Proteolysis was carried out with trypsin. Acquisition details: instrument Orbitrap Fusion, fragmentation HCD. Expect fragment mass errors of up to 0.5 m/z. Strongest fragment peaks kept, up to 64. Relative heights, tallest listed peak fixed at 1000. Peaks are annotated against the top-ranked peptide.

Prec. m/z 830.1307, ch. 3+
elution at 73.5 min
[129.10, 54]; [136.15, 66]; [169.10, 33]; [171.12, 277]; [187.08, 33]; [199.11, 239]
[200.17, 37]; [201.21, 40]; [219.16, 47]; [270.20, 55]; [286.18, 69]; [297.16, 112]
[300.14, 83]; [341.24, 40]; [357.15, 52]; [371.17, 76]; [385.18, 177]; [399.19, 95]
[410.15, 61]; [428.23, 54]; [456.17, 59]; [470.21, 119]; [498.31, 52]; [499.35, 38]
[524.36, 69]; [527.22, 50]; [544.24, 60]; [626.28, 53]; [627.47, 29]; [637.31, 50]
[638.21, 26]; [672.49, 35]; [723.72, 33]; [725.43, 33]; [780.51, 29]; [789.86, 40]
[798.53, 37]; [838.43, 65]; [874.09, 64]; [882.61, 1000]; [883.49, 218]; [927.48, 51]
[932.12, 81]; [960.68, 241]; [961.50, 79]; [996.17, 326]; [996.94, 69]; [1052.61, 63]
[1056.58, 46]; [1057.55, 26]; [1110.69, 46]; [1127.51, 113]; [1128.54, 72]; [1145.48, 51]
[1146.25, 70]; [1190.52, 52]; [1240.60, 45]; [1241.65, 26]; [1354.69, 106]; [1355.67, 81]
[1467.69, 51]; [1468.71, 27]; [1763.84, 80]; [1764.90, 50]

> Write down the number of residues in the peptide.
A total of 24 residues.

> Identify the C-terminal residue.
Alanine [A].

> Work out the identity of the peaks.
y5 544.24; y8 927.48; y9 1056.58; y10 1127.51; y11 1240.60; y12 1354.69; y13 1467.69; y14^2 798.53; y16 1763.84; y16^2 882.61; y17^2 932.12; y18^2 960.68; y19^2 996.17; y20^2 1052.61; b2 199.11; b3 270.20; b4 385.18; b5 498.31; b7 626.28; b8 725.43; y2-H2O 187.08; y3-H2O 300.14; a2 171.12; a4 357.15; a5 470.21; b7 iso1 627.47; y9 iso1 1057.55; y10 iso1 1128.54; y11 iso1 1241.65; y12 iso1 1355.67; y13 iso1 1468.71; y16 iso1 1764.90

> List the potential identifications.
VVADIAGVPAQINIAEVRKPELDA
Conf.: 99%
Not ruled out: n/a

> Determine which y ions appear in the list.
y5, y8, y9, y10, y11, y12, y13, y14, y16, y17, y18, y19 and y20.

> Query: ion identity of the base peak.
Assignment for m/z 882.61: y16^2, i.e. the last 16 residues (PAQINIAEVRKPELDA), charge 2+.